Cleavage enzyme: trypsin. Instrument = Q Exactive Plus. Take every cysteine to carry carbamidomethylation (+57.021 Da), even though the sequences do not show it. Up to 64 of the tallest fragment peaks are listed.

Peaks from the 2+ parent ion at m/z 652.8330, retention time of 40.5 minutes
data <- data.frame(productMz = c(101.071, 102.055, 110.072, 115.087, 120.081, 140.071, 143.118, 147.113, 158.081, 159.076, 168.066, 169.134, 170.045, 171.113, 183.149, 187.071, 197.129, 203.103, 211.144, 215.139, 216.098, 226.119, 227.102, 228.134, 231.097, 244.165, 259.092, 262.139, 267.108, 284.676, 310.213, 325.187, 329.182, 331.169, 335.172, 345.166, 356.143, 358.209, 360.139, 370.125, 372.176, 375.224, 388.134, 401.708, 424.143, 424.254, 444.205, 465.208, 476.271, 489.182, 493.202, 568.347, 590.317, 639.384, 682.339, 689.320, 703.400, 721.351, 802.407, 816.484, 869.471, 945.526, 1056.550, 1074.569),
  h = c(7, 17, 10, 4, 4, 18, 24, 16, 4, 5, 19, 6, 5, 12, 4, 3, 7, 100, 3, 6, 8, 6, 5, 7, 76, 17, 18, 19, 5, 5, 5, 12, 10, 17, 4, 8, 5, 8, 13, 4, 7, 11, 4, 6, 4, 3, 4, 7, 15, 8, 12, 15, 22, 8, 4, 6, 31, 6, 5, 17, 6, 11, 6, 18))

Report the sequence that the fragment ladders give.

Neutral mass 1303.651 Da (precursor m/z 652.8330, 2+).

y ions: C-terminus first, starting mass water plus a proton (19.018):
y1 147.113: +128.095 = K
y2 262.139: +115.026 = D
y3 375.224: +113.085 = L/I
y4 476.271: +101.047 = T
y5 590.317: +114.046 = N
y6 703.400: +113.083 = L/I
y7 816.484: +113.084 = L/I
y8 945.526: +129.042 = E
y9 1074.569: +129.043 = E
Spacing between the final y ion and MH+: 230.09 = tentatively E + T, or M + V, order unknown

b ions, from the N-terminus, starting at a proton (1.007):
b2 231.097: +230.090 = tentatively E + T, or M + V, order unknown
b3 360.139: +129.042 = E
b4 489.182: +129.043 = E

Partial sequence: [230.090]EELLNTLDK. Each L may be isoleucine.

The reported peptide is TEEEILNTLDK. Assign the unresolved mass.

The gap of 230.090 is TE, calculated 230.090.
Calculated mass 1303.651 Da; observed 1303.651 Da.

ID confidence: 99%
Peak identities: 147.113 (y1); 262.139 (y2); 375.224 (y3); 476.271 (y4); 590.317 (y5); 703.400 (y6); 816.484 (y7); 945.526 (y8); 1074.569 (y9); 231.097 (b2); 360.139 (b3); 489.182 (b4); 1056.550 (y9-H2O); 203.103 (a2); 197.129 (internal TL-H2O); 215.139 (internal TL); 216.098 (internal NT); 228.134 (internal LN); 259.092 (internal EE); 329.182 (internal LNT); 370.125 (internal EEE-H2O); 372.176 (internal EEI); 388.134 (internal EEE); 102.055 (immonium E)
Further peaks fit a co-eluting peptide: VAPEEHPVLLTEAPLNPK [z=3] - 171.113 (b2); 244.165 (y2); 358.209 (y3); 568.347 (y5); 639.384 (y6); 869.471 (y8)